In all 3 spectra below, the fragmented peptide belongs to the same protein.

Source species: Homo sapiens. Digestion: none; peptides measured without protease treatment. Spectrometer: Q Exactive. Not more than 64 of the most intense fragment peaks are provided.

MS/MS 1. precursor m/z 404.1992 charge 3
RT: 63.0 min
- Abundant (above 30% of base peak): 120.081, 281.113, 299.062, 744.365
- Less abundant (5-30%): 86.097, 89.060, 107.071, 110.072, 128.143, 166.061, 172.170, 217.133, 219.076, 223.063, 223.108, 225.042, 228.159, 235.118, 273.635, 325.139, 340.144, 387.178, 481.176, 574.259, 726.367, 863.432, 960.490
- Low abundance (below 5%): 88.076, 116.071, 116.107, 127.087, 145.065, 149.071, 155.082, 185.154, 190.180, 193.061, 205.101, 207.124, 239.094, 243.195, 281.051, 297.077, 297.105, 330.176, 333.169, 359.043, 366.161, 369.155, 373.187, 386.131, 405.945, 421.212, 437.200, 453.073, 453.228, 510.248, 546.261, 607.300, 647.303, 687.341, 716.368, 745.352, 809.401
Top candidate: PHMAHLGPFFG (prob. 99%)
Fragment annotation:
120.081  F immonium
744.365  b7
574.259  b5
235.118  b2
86.097  L/I immonium
110.072  H immonium
223.108  y2
340.144  int HMA
716.368  a7
421.212  b8^2
687.341  b6
437.200  b4
453.228  int MAHL
207.124  a2
546.261  a5
366.161  b3

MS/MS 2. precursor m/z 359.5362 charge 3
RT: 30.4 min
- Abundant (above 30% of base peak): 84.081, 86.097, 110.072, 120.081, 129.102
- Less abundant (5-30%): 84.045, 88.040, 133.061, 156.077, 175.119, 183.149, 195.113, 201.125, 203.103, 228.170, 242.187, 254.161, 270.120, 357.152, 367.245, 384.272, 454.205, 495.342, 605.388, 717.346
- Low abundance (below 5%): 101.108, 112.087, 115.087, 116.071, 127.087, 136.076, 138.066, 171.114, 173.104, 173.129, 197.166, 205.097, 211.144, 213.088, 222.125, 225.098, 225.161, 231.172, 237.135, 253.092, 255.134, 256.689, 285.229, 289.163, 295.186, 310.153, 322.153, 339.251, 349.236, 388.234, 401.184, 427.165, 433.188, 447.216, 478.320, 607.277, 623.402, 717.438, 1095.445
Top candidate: RPLKQPSHN (prob. 99%)
Fragment annotation:
84.081  K-NH3 immonium
110.072  H immonium
86.097  L/I immonium
84.045  Q-NH3 immonium
495.342  b4
367.245  b3
454.205  y4
270.120  y2
133.061  y1
254.161  b2
357.152  y3
605.388  b5-H2O
175.119  b3-H2O^2
112.087  R-NH3 immonium
339.251  a3
101.108  K immonium
623.402  b5
349.236  b3-H2O
253.092  y2-NH3
237.135  b2-NH3
322.153  int PSH

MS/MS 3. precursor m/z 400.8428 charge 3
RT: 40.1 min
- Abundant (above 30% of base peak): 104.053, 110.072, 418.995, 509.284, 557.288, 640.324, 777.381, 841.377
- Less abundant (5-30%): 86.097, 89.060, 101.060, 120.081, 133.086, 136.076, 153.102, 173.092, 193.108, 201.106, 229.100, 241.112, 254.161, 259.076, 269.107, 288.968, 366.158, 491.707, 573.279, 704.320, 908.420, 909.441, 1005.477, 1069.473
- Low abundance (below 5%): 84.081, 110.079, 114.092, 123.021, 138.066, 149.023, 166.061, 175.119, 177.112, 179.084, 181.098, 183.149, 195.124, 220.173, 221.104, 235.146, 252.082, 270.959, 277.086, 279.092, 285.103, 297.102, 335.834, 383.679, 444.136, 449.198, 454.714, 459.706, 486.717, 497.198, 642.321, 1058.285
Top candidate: MPMHM[+15.9949]PRMPG (prob. 90%); MPMHMPRM[+15.9949]PG (prob. 10%)
Localization is not certain.
Fragment annotation (first sequence):
777.381  y7-CH4SO
104.053  M immonium
841.377  y7
640.324  y6-CH4SO
557.288  y5
110.072  H immonium
704.320  y6
366.158  int PMH
1005.477  y9-CH4SO
173.092  y2
1069.473  y9
201.106  a2
908.420  y8-CH4SO
229.100  b2
486.717  y8^2
454.714  y8-CH4SO^2
497.198  b4
449.198  b7^2

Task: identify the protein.
Enamelin (ENAM, Q9NRM1).

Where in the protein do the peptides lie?
MPMHMPRMPG (40-49), PHMAHLGPFFG (69-79), RPLKQPSHN (137-145).

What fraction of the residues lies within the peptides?
Residues covered: 30; residues in the protein: 1142; coverage: 3%.